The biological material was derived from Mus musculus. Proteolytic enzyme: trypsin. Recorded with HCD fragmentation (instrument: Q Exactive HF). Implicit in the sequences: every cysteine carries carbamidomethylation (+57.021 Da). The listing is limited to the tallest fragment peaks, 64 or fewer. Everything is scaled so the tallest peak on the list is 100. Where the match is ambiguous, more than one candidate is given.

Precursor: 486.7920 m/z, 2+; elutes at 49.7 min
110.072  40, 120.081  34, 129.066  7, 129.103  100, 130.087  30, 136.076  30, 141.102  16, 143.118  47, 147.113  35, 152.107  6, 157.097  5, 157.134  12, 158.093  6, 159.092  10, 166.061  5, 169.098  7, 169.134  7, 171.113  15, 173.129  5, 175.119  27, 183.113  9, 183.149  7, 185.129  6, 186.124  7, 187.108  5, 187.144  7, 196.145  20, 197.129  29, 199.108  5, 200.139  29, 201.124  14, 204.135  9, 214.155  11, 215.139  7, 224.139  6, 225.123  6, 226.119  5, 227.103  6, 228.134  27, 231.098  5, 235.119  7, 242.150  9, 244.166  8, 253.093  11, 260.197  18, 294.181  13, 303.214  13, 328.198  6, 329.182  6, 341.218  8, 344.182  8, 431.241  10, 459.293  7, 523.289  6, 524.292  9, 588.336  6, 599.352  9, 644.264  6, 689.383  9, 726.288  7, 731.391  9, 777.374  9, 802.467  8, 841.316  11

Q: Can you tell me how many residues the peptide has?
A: 9 residues long.

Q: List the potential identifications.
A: AVLTELQAK
Estimated probability: 99%
Alternative assignments: none in contention

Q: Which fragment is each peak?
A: y1-H2O at 129.103; y1-NH3 at 130.087; a2 at 143.118; y1 at 147.113; b2 at 171.113; y2-H2O at 200.139; y2-NH3 at 201.124; y3-H2O at 328.198; y3-NH3 at 329.182; int LTE at 344.182; y4 at 459.293; y5 at 588.336; y6 at 689.383; y7 at 802.467

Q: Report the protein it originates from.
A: Activating transcription factor 7-interacting protein 1 (Atf7ip, Q7TT18), residues 671 to 679.

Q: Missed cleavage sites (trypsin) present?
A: None present.

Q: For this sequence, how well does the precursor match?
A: Calculation gives m/z 486.7898, hence an error of +4.4 ppm.